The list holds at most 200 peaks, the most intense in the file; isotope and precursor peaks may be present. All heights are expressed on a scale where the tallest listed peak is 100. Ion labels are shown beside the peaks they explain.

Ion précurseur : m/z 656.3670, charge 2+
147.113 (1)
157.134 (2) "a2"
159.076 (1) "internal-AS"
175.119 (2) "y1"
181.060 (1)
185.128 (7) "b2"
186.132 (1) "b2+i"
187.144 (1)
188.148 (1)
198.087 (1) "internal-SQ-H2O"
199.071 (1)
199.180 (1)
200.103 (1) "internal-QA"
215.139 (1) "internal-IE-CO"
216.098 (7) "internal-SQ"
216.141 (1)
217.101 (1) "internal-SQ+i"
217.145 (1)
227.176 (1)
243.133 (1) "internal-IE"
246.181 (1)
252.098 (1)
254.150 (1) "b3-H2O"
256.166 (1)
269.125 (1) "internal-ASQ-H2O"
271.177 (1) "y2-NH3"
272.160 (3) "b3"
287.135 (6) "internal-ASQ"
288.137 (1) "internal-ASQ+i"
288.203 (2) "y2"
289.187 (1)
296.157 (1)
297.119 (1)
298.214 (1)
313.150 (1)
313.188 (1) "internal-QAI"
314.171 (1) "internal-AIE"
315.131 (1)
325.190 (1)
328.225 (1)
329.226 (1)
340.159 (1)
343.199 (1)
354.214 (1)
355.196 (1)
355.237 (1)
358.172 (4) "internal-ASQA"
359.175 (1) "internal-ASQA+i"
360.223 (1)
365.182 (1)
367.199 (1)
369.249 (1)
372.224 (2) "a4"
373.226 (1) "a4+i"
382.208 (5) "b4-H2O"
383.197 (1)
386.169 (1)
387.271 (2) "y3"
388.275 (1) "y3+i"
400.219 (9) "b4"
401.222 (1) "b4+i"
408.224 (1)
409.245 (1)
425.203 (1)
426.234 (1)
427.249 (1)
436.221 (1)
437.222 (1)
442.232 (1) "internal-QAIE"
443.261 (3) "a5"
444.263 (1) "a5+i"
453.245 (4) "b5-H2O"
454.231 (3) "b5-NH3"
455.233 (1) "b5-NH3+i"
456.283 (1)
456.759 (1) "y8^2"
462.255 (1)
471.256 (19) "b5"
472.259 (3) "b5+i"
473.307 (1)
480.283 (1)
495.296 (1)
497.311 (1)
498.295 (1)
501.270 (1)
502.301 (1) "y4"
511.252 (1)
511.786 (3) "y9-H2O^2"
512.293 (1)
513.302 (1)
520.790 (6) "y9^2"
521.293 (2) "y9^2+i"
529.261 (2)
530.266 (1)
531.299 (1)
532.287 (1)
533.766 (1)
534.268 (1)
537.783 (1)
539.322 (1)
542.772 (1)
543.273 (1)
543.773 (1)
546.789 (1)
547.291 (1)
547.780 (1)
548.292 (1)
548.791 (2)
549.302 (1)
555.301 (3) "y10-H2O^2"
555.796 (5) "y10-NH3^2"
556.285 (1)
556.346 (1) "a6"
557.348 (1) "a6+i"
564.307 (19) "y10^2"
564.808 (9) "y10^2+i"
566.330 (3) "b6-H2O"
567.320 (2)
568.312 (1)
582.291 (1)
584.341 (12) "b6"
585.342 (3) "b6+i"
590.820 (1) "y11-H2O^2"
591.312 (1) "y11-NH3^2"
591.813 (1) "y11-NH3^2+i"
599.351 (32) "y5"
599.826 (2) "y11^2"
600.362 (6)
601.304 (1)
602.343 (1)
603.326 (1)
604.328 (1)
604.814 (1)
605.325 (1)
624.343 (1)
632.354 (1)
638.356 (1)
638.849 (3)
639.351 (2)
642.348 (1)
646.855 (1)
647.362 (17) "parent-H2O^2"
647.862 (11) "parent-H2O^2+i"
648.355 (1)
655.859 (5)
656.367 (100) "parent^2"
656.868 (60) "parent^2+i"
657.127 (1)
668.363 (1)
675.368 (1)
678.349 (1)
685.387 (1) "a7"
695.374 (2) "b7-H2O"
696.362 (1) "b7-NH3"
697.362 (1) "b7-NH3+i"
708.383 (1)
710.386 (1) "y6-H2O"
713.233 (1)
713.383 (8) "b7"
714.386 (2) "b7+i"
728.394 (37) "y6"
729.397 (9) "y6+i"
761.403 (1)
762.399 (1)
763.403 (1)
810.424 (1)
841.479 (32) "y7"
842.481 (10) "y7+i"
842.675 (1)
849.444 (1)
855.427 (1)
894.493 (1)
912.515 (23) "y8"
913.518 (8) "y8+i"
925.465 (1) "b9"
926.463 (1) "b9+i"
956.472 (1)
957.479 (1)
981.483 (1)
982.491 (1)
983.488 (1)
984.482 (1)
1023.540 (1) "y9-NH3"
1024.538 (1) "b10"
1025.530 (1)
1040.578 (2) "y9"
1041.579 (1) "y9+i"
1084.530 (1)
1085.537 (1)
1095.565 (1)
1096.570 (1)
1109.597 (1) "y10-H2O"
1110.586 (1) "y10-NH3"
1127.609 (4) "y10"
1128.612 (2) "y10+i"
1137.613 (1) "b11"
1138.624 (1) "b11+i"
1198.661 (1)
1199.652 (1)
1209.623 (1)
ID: LASQAIEPDVLR
Probability: 99%
Also possible: n/a
PTMs: none
Error: +0.0 ppm
Share of listed intensity explained: 87%
Precursor neutral mass: 1310.719 Da

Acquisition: Sample details: run type: standard. Note that fragmentation was by HCD. These are synthetic peptides, not a digest.